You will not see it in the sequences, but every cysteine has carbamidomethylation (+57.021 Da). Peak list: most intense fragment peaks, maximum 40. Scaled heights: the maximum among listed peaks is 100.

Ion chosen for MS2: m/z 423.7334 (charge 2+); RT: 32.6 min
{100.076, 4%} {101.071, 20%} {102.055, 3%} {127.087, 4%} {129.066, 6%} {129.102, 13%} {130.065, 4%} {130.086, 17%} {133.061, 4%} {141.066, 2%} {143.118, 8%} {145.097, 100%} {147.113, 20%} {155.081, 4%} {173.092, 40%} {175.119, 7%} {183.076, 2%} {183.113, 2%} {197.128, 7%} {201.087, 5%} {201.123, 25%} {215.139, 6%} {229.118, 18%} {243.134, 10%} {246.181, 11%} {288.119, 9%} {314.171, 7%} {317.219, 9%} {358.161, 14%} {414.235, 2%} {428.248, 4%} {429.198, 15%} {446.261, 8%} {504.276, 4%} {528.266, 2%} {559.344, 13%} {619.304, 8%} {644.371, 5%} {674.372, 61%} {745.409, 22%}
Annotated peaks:
| m/z | ion |
|---|---|
| 102.055 | immonium E |
| 129.102 | y1-H2O |
| 130.086 | y1-NH3 |
| 145.097 | a2 |
| 147.113 | y1 |
| 155.081 | b2-H2O |
| 173.092 | b2 |
| 183.076 | internal EA-H2O |
| 201.087 | internal EA |
| 201.123 | internal DL-CO |
| 215.139 | internal LE-CO |
| 229.118 | internal DL |
| 243.134 | internal LE |
| 246.181 | y2 |
| 288.119 | b3 |
| 314.171 | internal LEA |
| 317.219 | y3 |
| 358.161 | internal DLE |
| 428.248 | y4-H2O |
| 429.198 | internal ADLE |
| 446.261 | y4 |
| 559.344 | y5 |
| 674.372 | y6 |
| 745.409 | y7 |
Possible identities: {"TADLEAVK": "99%"}
Mods: none
Elemental formula: C36H63N9O14
Calculated mass: 845.4494 Da
Precursor error: +3.3 ppm
Explained intensity: 83%
Bonds covered: 7 of 7
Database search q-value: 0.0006
Protein: Moesin/ezrin/radixin homolog 1 (Bma-erm-1, A0A0K0J3J0)
Protein positions: 515-522
Neutral mass: 845.452 Da
Order taken from the database: none

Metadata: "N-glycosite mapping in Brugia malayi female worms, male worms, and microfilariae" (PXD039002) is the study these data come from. Sampled organism(s): Brugia malayi. Sample details: material: whole worms; time: adult female; treatment: PNGase F deglycosylation in 18O water; extract: total tryptic peptides (no enrichment). The protein sample was treated with trypsin for digestion. Note that the data were acquired on Q Exactive with HCD fragmentation.